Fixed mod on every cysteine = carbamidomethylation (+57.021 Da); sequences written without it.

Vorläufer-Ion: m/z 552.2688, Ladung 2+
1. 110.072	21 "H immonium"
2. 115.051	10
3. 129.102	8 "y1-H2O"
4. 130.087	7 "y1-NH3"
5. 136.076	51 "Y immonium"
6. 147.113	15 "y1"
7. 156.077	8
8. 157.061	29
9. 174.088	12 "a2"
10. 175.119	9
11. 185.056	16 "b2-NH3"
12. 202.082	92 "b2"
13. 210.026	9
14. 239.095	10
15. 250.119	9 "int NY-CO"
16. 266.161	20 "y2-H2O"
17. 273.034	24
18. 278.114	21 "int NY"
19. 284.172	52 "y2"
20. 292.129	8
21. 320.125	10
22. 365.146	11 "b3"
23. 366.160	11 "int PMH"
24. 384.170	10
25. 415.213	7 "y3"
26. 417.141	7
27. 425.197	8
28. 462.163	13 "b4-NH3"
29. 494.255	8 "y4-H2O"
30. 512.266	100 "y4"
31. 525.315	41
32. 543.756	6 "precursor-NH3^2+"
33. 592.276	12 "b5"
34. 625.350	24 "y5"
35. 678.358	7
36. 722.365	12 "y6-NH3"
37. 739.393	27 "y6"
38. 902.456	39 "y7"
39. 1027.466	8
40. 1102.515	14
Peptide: SNYNLPMHK 0.99
Theoretical neutral mass: 1102.5230 Da
Error: +0.1 ppm
Bonds covered: 7 of 8
From protein: Large ribosomal subunit protein uL4 (Rpl4, Q9D8E6)
Precursor neutral mass: 1102.523 Da
Residues whose order the peaks leave open: S1-N2

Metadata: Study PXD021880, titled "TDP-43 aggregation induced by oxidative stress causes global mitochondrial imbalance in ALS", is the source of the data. Biological source: Mus musculus. Protein digestion was performed with trypsin. Data were collected on Q Exactive HF. Peaks come from MaxQuant's processed lists, in which most multiply charged fragments are given as 1+.